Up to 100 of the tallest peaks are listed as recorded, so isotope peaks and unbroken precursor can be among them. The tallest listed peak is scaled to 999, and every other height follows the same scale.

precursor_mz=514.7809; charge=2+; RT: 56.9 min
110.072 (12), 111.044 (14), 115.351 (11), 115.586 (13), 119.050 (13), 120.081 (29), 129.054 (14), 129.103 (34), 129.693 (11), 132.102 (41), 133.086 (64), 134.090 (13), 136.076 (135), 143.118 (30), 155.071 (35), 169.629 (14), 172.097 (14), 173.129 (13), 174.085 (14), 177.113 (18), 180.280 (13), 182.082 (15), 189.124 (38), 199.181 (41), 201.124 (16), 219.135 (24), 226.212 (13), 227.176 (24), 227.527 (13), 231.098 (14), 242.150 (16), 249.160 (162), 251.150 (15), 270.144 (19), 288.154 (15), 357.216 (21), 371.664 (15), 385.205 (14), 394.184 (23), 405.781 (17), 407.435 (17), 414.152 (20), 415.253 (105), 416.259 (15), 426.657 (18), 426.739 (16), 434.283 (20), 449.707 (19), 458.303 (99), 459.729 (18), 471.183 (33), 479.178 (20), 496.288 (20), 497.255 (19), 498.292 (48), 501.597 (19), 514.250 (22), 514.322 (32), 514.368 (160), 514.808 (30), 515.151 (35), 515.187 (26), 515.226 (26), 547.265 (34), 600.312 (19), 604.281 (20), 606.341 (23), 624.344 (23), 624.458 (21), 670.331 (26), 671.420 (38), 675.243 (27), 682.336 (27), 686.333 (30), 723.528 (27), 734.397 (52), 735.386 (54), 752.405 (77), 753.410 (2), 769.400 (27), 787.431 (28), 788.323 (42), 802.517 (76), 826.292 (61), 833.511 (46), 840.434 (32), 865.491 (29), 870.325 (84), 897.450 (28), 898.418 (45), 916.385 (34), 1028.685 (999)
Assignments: 132.102 = y1 +L; 189.124 = y2 +G; 496.288 = y5 +HVA; 624.344 = y6 +Q; 752.405 = y7 +Q; 865.491 = y8 +L; 670.331 = b5; 769.400 = b6 +V; 385.205 = b6(2+); 840.434 = b7 +A; 897.450 = b8 +G; 242.150 = y3-H2O; 735.386 = y7-NH3; 249.160 = a2; 394.184 = QQH internal; 110.072 = immonium H; 136.076 = immonium Y; 753.410 = y7 iso1
Shortlist:
* YLQQHVAGL - 99%
Modified residues: none
Molecular formula: C47H73N13O13
Calculated monoisotopic mass: 1027.5451 Da
Error: +2.1 ppm
Bonds covered: 8 of 8
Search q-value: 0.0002
Protein match: TSC22 domain family protein 2 (TSC22D2, O75157)
Location: 380-388
Neutral mass: 1027.547 Da
Stretches of unproven order: none

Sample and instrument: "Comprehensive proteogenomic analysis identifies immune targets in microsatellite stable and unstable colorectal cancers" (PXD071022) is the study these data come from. The sample was taken from Homo sapiens. A protease was not used on the sample before the peptides were measured. These spectra were measured on Orbitrap Ascend.